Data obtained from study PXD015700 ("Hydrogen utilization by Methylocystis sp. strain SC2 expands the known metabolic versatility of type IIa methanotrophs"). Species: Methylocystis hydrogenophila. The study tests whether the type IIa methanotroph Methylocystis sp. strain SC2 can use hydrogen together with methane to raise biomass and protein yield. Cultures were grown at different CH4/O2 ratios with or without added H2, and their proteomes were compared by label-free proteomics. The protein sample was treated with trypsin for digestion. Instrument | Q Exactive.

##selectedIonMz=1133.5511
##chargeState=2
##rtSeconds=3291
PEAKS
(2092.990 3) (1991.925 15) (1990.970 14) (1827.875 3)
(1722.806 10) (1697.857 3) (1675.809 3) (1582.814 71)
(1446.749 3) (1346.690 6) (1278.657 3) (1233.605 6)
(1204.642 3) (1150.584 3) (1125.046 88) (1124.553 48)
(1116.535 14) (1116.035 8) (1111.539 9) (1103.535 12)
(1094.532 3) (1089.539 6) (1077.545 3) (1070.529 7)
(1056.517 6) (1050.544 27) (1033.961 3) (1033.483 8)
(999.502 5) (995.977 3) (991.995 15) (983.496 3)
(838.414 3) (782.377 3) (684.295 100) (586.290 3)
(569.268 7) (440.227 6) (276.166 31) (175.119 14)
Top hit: GPEREDHVLYASHALWETR, confident
Formula: C100H148N30O31; Share of listed intensity explained: 73%; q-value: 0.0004; Neutral mass: 2265.088 Da
Annotated peaks: 175.119 = y1 | 276.166 = y2 | 999.502 = y8 | 1070.529 = y9 | 1233.605 = y10 | 1346.690 = y11 | 1582.814 = y13 | 1697.857 = y14 | 991.995 = y16++ | 1056.517 = y17++ | 440.227 = b4 | 569.268 = b5 | 684.295 = b6 | 1675.809 = b15 | 838.414 = b15++ | 995.977 = b17++ | 1124.553 = precursor-H2O++ | 1125.046 = precursor-NH3++